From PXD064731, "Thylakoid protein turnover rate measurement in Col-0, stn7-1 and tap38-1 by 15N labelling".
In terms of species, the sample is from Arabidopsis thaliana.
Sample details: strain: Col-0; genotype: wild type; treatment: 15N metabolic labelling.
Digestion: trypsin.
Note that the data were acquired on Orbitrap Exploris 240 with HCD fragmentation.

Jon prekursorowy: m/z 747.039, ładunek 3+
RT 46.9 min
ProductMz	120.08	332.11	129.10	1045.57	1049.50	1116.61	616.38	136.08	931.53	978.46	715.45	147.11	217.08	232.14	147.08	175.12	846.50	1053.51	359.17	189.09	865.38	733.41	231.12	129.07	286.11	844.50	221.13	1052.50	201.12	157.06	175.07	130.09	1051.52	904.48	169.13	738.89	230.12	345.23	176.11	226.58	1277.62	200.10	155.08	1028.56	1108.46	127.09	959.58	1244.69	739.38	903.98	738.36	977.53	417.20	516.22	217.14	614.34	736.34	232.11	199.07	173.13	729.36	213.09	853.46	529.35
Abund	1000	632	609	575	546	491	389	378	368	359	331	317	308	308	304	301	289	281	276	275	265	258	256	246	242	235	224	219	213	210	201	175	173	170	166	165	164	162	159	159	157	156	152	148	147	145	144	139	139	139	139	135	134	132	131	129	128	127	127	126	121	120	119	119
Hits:
* SSEETSSIDTNELITDLKEK, 90%
Modifications: none; Molecular formula: C92H155N23O41; Bond coverage: 7 of 19; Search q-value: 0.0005; Observed mass: 2238.095 Da; Order taken from the database: S6-E12, T15-E19
Interpreted peaks:
- 129.10: y(1)-H2O
- 147.11: y(1)
- 147.08: a(2)
- 846.50: y(7)
- 733.41: y(6)
- 286.11: b(3)-H2O
- 157.06: b(2)-H2O
- 175.07: b(2)
- 130.09: y(1)-NH3
- 904.48: y(16)++ M+1
- 959.58: y(8)
- 903.98: y(16)++
- 853.46: y(15)++